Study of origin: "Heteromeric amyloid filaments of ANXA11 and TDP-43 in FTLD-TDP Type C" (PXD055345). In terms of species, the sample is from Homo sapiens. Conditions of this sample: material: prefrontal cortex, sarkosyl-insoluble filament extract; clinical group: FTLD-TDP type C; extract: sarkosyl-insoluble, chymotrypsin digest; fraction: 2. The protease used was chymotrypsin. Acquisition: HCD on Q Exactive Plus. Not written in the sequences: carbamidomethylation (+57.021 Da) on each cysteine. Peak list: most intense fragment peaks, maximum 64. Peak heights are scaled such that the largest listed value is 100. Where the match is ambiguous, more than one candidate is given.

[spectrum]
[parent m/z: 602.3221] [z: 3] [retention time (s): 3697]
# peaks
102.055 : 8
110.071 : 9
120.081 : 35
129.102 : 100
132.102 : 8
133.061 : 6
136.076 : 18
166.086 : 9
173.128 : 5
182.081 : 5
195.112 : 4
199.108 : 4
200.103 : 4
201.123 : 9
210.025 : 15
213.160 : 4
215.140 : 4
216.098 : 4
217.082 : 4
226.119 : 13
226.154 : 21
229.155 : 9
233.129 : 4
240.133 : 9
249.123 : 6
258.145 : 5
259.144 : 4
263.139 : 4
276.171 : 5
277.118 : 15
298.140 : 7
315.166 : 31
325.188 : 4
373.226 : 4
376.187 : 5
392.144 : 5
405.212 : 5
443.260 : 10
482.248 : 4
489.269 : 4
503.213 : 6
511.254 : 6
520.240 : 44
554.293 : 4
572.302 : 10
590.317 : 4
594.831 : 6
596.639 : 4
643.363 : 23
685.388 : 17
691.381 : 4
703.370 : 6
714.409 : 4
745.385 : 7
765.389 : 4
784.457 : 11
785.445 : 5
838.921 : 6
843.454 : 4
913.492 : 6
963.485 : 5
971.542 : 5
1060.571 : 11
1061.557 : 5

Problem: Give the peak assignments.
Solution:
102.055  imm E
120.081  imm F
200.103  y2-H2O+
213.160  VI internal
226.119  PQ internal
226.154  PK internal
240.133  EK-H2O internal
249.123  FE-CO internal
258.145  EK internal
259.144  b2-NH3+
276.171  b2+
277.118  FE internal
298.140  y3-NH3+
315.166  y3+
373.226  PKF internal
376.187  FEV internal
392.144  FED internal
405.212  b3+
443.260  y4+
489.269  FEVI internal
503.213  b4-NH3+
511.254  b8++
520.240  b4+
554.293  y5-H2O+
572.302  y5+
594.831  y10++
596.639  p-NH3+++
643.363  y11++
685.388  y6+
745.385  b6+
765.389  y13++
784.457  y7+
838.921  y14++
913.492  y8+
1060.571  y9+

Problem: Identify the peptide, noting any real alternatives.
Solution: KFEDPKFEVIEKPQA 99%